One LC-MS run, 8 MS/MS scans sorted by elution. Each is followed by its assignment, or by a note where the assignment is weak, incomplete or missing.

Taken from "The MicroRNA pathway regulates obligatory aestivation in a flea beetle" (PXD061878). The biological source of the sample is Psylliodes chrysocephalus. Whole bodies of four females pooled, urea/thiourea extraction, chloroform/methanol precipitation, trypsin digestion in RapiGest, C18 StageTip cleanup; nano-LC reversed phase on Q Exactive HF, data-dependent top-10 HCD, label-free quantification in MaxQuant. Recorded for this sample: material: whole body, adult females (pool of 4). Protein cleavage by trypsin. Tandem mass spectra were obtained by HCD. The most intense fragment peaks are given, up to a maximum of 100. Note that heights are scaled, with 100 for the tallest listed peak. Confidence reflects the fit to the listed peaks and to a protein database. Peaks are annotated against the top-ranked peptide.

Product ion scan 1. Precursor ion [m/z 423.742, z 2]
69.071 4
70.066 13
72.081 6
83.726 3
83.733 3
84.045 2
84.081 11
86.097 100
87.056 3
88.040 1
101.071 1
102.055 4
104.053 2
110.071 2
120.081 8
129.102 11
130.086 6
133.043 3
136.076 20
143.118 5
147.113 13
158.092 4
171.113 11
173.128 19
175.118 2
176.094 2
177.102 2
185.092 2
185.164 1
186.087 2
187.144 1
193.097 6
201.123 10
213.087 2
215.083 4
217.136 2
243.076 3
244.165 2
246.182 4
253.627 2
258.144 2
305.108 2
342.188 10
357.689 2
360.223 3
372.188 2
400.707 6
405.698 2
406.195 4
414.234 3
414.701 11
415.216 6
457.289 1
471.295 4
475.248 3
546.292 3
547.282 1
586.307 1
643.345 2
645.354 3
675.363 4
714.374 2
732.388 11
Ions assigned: 147.113 [y1 +K] | 246.182 [y2 +V] | 360.223 [y3 +N] | 475.248 [y4 +D] | 675.363 [y6 +SL] | 732.388 [y7 +G] | 171.113 [b2 +IG] | 258.144 [b3 +S] | 129.102 [y1-H2O] | 130.086 [y1-NH3] | 714.374 [y7-H2O] | 357.689 [y7-H2O^2+] | 143.118 [a2] | 414.234 [precursor-H2O^2+] | 173.128 [int SL-CO] | 201.123 [int SL] | 72.081 [V immonium] | 84.081 [K-NH3 immonium] | 86.097 [L/I immonium] | 87.056 [N immonium] | 88.040 [D immonium]
Putative peptide: IGSLDNVK via the M+1 peak (prob. 0.99)
Molecular formula: C36H64N10O13; Source protein: Microtubule-associated protein (PSYICH_LOCUS12266, A0A9P0GIK6); Location: 559-566; Taxon: Psylliodes chrysocephalus; Precursor neutral mass: 845.469 Da (M+1 peak)

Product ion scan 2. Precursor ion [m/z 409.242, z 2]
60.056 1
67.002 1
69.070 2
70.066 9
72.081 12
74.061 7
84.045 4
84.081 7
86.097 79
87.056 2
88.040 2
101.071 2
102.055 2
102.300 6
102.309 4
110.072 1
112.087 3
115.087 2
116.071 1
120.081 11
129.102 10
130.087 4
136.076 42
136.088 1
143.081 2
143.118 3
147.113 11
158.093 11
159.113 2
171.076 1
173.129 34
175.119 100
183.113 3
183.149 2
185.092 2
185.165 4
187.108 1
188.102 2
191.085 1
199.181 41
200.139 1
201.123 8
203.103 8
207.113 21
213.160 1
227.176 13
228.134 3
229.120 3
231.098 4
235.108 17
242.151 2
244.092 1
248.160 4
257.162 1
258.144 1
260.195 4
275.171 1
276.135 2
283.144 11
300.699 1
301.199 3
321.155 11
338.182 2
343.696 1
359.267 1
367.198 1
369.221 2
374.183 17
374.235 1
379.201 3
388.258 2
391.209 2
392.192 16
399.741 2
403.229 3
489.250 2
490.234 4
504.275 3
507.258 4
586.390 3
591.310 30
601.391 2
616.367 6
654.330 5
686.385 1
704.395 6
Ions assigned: -
Putative peptide: not identified
Precursor neutral mass: 816.469 Da

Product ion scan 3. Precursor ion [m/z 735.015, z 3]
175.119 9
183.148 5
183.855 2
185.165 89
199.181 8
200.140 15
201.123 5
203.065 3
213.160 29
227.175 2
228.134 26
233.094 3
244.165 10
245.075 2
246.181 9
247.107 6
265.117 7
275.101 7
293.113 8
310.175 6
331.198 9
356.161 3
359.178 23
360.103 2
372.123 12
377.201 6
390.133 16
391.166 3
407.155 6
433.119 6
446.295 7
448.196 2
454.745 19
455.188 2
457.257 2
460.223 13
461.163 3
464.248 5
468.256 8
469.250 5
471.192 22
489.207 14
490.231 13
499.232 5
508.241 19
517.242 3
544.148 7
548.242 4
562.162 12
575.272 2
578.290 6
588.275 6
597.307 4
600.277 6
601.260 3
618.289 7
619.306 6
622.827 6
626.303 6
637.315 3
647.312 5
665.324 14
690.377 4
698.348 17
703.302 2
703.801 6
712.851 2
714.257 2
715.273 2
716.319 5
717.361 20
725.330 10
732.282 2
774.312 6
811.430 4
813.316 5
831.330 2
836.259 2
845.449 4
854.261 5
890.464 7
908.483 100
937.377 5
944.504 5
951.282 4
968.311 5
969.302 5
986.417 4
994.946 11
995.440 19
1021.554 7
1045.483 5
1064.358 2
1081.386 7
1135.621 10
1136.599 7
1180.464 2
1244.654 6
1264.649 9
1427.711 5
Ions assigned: 244.165 [y2 +PK] | 331.198 [y3 +S] | 468.256 [y4 +H] | 597.307 [y5 +E] | 698.348 [y6 +T] | 811.430 [y7 +I] | 908.483 [y8 +P] | 454.745 [y8^2+] | 1021.554 [y9 +I] | 1135.621 [y10 +N] | 1264.649 [y11 +E] | 1427.711 [y12 +Y] | 994.946 [y17^2+] | 213.160 [b2 +IV] | 774.312 [b7] | 937.377 [b8 +Y] | 1180.464 [b10 +EN] | 890.464 [y8-H2O] | 986.417 [y17-NH3^2+] | 185.165 [a2] | 360.103 [int DDE] | 407.155 [int YEN] | 433.119 [int SDDD] | 455.188 [int TEHS] | 578.290 [int PITEH] | 665.324 [int PITEHS] | 995.440 [y17^2+ iso1]
Putative peptide: IVSDDDEYENIPITEHSPK via the M+2 peak (prob. 0.99)
Molecular formula: C95H145N23O37; Source protein: Uncharacterized protein (PSYICH_LOCUS10658, A0A9P0GFW2); Location: 512-530; Taxon: Psylliodes chrysocephalus; Precursor neutral mass: 2202.023 Da (M+2 peak)

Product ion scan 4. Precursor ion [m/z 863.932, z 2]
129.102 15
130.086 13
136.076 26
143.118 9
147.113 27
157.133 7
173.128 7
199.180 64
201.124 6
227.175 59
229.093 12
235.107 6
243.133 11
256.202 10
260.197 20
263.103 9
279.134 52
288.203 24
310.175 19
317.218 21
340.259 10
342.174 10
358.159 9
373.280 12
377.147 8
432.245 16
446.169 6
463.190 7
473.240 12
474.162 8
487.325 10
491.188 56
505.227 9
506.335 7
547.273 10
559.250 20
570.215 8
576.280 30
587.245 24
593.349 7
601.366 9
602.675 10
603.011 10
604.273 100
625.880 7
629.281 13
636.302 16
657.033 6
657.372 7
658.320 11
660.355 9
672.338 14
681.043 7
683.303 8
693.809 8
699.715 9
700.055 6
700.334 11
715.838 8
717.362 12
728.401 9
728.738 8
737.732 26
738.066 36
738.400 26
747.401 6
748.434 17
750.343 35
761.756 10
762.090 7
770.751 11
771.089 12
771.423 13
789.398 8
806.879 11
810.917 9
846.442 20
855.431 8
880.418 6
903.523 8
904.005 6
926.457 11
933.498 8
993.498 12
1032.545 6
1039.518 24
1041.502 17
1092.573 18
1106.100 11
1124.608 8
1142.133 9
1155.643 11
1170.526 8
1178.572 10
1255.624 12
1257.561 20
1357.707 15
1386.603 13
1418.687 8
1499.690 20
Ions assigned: 147.113 [y1 +K] | 260.197 [y2 +L] | 317.218 [y3 +G] | 432.245 [y4 +D] | 547.273 [y5 +D] | 660.355 [y6 +I] | 789.398 [y7 +E] | 926.457 [y8 +H] | 1170.526 [y10 +ED] | 1257.561 [y11 +S] | 629.281 [y11^2+] | 1386.603 [y12 +E] | 693.809 [y12^2+] | 1499.690 [y13 +L] | 750.343 [y13^2+] | 806.879 [y14^2+ +I] | 227.175 [b2 +II] | 340.259 [b3 +L] | 129.102 [y1-H2O] | 130.086 [y1-NH3] | 199.180 [a2] | 358.159 [int EID]
Putative peptide: IILESEDHEIDDGLK via the M+1 peak (prob. 0.99)
Molecular formula: C74H120N18O29; Source protein: Obscurin (PSYICH_LOCUS8494, A0A9P0GFX6); Location: 2185-2199; Taxon: Psylliodes chrysocephalus; Precursor neutral mass: 1725.849 Da (M+1 peak)

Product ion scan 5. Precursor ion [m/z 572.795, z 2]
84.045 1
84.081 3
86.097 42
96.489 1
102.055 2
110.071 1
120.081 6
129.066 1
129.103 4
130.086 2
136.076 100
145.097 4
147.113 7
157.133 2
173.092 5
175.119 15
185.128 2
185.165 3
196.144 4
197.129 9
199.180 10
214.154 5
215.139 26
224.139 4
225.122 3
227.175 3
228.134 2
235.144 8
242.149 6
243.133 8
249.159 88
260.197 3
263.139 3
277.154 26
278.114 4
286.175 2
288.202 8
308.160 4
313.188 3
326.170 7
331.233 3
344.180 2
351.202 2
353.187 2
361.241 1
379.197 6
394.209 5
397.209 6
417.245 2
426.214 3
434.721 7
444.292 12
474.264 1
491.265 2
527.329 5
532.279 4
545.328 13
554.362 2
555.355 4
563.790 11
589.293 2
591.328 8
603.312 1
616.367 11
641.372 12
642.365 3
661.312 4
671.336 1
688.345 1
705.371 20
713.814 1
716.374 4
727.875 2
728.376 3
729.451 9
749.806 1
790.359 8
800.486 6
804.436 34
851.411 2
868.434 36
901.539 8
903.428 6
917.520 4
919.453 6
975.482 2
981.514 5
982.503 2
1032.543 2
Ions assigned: 175.119 [y1 +R] | 417.245 [y3 +LE] | 532.279 [y4 +D] | 661.312 [y5 +E] | 790.359 [y6 +E] | 903.428 [y7 +I] | 242.149 [b2 +QL] | 224.139 [b2-H2O] | 225.122 [b2-NH3] | 214.154 [a2] | 563.790 [precursor-H2O^2+] | 84.045 [E-H2O immonium] | 86.097 [L/I immonium] | 102.055 [E immonium]
Putative peptide: QLIEEDLER (prob. 0.40); QLLEEDLER (prob. 0.40)
These differ only by I and L, which have the same mass.
Precursor neutral mass: 1143.575 Da

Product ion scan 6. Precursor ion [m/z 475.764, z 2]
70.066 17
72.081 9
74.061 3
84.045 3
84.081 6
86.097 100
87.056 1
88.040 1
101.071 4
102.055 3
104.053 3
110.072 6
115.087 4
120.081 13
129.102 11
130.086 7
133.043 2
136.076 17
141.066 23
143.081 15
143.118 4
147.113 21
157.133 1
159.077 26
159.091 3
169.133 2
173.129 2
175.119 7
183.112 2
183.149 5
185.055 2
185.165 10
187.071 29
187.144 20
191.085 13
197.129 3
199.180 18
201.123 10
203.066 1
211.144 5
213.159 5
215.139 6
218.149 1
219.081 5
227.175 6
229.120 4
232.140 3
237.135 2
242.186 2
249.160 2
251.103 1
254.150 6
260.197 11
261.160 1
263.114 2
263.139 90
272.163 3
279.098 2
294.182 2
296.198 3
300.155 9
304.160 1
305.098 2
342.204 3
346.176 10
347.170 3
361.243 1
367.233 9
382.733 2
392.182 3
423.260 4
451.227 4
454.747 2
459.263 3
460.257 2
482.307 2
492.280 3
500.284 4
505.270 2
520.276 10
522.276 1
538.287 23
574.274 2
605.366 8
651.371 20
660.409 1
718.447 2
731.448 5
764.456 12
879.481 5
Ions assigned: 147.113 [y1 +K] | 260.197 [y2 +L] | 423.260 [y3 +Y] | 538.287 [y4 +S[Formyl]] | 651.371 [y5 +I] | 764.456 [y6 +L] | 382.733 [y6^2+] | 879.481 [y7 +D] | 187.071 [b2 +AD] | 300.155 [b3 +L] | 129.102 [y1-H2O] | 130.086 [y1-NH3] | 242.186 [y2-H2O] | 520.276 [y4-H2O] | 159.077 [a2] | 272.163 [a3] | 342.204 [int DLI] | 392.182 [int IS[Formyl]Y] | 84.081 [K-NH3 immonium] | 86.097 [L/I immonium] | 88.040 [D immonium] | 136.076 [Y immonium]
Putative peptide: ADLIS[Formyl]YLK (prob. 0.90)
Molecular formula: C44H71N9O14; Source protein: Cytochrome c domain-containing protein (PSYICH_LOCUS1919, A0A9P0CIY4); Location: 97-104; Taxon: Psylliodes chrysocephalus; Precursor neutral mass: 949.513 Da

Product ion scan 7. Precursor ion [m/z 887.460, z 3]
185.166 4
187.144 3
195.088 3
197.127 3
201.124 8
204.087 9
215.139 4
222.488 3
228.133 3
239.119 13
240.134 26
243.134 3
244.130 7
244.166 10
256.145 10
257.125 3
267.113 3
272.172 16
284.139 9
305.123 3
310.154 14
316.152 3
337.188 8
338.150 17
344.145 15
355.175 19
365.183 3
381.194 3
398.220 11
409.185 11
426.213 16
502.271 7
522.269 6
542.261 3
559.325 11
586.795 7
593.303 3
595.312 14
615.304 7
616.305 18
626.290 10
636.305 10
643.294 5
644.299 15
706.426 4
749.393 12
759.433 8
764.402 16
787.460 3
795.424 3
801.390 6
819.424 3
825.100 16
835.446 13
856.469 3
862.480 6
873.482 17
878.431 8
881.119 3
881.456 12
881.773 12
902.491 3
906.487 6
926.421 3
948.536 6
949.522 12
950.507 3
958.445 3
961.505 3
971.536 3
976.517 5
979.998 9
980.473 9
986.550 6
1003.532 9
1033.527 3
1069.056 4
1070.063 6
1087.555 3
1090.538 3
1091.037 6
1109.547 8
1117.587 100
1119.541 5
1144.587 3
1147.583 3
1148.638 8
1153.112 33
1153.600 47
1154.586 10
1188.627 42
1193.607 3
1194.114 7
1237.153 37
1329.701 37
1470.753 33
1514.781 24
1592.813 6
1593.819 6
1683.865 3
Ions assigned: 522.269 [y4] | 636.305 [y5 +N] | 749.393 [y6 +L] | 862.480 [y7 +L] | 949.522 [y8 +S] | 1470.753 [y13] | 976.517 [y17^2+] | 1069.056 [y19^2+ +NA] | 1117.587 [y20^2+ +P] | 1153.112 [y21^2+ +A] | 1188.627 [y22^2+ +A] | 1237.153 [y23^2+ +P] | 825.100 [y23^3+] | 284.139 [b2 +WP] | 355.175 [b3 +A] | 426.213 [b4 +A] | 595.312 [b11^2+] | 1144.587 [y21-NH3^2+] | 586.795 [b11-NH3^2+] | 615.304 [b12-NH3^2+] | 1003.532 [b19-H2O^2+] | 256.145 [a2] | 398.220 [a4] | 881.119 [precursor-H2O^3+] | 881.456 [precursor-NH3^3+] | 240.134 [int PAA] | 337.188 [int PAAP]
Putative peptide: WPAAPNAIRPN[Deamidated]GTYSLSLLNSPYR via the M+1 peak (prob. 0.90)
Molecular formula: C121H183N33O35; Source protein: Polyadenylate-binding protein (PSYICH_LOCUS9933, A0A9P0GGU6); Location: 433-456; Taxon: Psylliodes chrysocephalus; Precursor neutral mass: 2659.358 Da (M+1 peak)

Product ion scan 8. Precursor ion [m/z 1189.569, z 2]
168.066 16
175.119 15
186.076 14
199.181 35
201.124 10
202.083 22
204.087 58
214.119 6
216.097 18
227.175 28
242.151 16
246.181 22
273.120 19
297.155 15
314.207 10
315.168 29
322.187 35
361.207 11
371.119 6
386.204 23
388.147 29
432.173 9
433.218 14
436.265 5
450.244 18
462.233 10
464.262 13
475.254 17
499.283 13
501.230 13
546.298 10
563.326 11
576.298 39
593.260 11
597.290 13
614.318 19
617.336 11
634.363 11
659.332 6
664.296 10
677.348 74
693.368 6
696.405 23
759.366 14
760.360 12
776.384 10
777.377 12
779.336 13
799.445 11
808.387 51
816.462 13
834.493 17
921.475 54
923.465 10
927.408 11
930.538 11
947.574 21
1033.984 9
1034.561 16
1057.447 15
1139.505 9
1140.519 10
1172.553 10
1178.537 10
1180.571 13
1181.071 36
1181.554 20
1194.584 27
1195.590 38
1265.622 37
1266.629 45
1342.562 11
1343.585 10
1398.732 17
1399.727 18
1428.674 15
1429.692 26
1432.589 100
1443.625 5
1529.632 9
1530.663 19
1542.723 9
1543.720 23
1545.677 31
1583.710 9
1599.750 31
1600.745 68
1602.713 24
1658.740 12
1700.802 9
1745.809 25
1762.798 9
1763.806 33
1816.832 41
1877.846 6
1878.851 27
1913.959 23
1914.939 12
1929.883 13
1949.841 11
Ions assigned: 246.181 [y2 +VK] | 361.207 [y3 +D] | 475.254 [y4 +N] | 576.298 [y5 +T] | 677.348 [y6 +T] | 808.387 [y7 +M] | 921.475 [y8 +L] | 1034.561 [y9 +I] | 1194.584 [y10 +C[Carbamidomethyl]] | 1265.622 [y11 +A] | 1428.674 [y12 +Y] | 1542.723 [y13 +N] | 1599.750 [y14 +G] | 1762.798 [y15 +Y] | 1877.846 [y16 +D] | 227.175 [b2 +IL] | 314.207 [b3 +S] | 499.283 [b5 +NA] | 614.318 [b6 +D] | 777.377 [b7 +Y] | 1342.562 [b12] | 659.332 [y6-H2O] | 1745.809 [y15-NH3] | 597.290 [b6-NH3] | 759.366 [b7-H2O] | 760.360 [b7-NH3] | 199.181 [a2] | 273.120 [int SNA] | 297.155 [int LSN-H2O] | 315.168 [int LSN] | 386.204 [int LSNA] | 388.147 [int SNAD] | 432.173 [int TTND] | 1195.590 [y10 iso1] | 1266.629 [y11 iso1] | 1543.720 [y13 iso1] | 1600.745 [y14 iso1] | 1763.806 [y15 iso1] | 1878.851 [y16 iso1]
Putative peptide: ILSNADYGNYAC[Carbamidomethyl]ILMTTNDVK via the M+2 peak (prob. 0.98)
Molecular formula: C102H162N26O35S2; Source protein: Ig-like domain-containing protein (PSYICH_LOCUS13804, A0A9P0GKQ7); Location: 137-157; Taxon: Psylliodes chrysocephalus; Precursor neutral mass: 2377.123 Da (M+2 peak)